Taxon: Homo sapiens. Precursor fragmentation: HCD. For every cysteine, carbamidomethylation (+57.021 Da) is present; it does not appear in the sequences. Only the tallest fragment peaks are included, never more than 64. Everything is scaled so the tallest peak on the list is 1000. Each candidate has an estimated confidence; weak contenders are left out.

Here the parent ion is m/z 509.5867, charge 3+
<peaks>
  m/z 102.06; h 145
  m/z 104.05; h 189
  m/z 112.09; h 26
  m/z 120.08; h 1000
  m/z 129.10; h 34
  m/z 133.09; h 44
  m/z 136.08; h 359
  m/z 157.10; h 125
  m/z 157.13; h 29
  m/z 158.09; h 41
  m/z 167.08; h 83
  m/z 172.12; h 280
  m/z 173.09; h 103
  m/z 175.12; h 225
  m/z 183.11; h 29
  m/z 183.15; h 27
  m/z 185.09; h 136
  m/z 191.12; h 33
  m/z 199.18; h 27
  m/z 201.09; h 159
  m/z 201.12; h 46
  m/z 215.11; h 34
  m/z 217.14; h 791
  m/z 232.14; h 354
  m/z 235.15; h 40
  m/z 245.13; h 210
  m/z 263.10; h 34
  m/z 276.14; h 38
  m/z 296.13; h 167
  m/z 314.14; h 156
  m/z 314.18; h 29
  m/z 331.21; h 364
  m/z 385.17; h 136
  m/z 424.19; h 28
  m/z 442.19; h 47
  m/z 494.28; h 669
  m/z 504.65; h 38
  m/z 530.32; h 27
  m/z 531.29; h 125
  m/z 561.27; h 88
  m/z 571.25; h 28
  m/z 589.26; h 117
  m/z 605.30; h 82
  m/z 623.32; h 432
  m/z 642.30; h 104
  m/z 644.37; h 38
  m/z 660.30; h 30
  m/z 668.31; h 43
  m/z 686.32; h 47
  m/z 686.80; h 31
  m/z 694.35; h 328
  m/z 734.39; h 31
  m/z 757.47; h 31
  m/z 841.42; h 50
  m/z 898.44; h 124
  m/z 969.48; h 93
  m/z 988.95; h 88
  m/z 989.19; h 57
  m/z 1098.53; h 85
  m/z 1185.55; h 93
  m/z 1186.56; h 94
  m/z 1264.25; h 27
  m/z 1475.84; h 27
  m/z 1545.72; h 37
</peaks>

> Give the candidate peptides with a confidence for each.
MLPSEAGFAEYVGR 0.99

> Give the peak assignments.
ion	m/z
y1+	175.12
y2+	232.14
y3+	331.21
y4+	494.28
y5+	623.32
y6+	694.35
y7+	841.42
y8+	898.44
y9+	969.48
y10+	1098.53
b2+	245.13
b7+	686.32
y1-NH3+	158.09
y2-NH3+	215.11
y3-NH3+	314.18
y5-H2O+	605.30
b7-H2O+	668.31
a2+	217.14
int(VG-CO)	129.10
int(VG)	157.10
int(PS-H2O)	167.08
int(EA-CO)	173.09
int(PS)	185.09
int(EA)	201.09
int(AGF)	276.14
int(PSE-H2O)	296.13
int(PSE)	314.14
int(PSEA)	385.17
int(PSEAG)	442.19
int(PSEAGF)	589.26
Imm-E	102.06
Imm-M	104.05
Imm-R-NH3	112.09
Imm-F	120.08
Imm-Y	136.08

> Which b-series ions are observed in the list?
b2 and b7.

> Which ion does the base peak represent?
The peak at m/z 120.08 is the ion Imm-F, which here means the immonium ion of phenylalanine.